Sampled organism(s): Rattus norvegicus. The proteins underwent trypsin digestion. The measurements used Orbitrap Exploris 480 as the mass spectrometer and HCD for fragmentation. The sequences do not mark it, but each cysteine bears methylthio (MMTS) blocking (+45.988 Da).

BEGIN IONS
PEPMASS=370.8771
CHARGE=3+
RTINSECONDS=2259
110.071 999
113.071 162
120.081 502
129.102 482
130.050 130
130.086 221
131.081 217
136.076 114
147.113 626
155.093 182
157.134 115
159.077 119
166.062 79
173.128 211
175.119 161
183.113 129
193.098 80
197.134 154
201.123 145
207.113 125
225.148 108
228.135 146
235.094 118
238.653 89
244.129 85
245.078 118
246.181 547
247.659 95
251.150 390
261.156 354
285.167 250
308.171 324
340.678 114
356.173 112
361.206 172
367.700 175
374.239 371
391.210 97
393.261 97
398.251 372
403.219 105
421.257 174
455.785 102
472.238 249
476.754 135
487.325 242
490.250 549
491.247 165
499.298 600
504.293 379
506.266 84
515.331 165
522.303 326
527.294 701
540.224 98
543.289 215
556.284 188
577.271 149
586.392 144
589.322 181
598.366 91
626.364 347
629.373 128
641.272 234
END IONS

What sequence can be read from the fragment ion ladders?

A neutral mass of 1109.609 Da follows from the precursor at m/z 370.8771 with charge 3+.

Series: y; read from: C-terminus; start: water plus a proton (19.018):
y1 147.113: +128.095 = K
y2 246.181: +99.068 = V
y3 361.206: +115.025 = D
y4 490.250: +129.044 = E
y5 589.322: +99.072 = V
Gap between the last y ion and the whole peptide (MH+): 521.29 = an unresolved gap

Reading the b ions from the N-terminus, with a proton (1.007) as the start:
b2 251.150: +250.143 = a gap, perhaps H + L/I
b3 308.171: +57.021 = G
b4 421.257: +113.086 = L/I
b5 522.303: +101.046 = T

Sequence with mass gaps: <gap 250.143>GLTVEDVK. Mass does not tell L from I, so L stands for either.

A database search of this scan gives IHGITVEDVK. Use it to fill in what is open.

250.143 = IH (calculated 250.143)
Calculated mass 1109.608 Da; observed 1109.609 Da.

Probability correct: 99%
Peak assignments: [(110.07, "imm H"), (129.10, "y1-H2O"), (130.09, "y1-NH3"), (147.11, "y1"), (246.18, "y2"), (251.15, "b2"), (308.17, "b3"), (361.21, "y3"), (393.26, "a4"), (421.26, "b4"), (472.24, "y4-H2O"), (490.25, "y4"), (504.29, "b5-H2O"), (522.30, "b5"), (589.32, "y5")]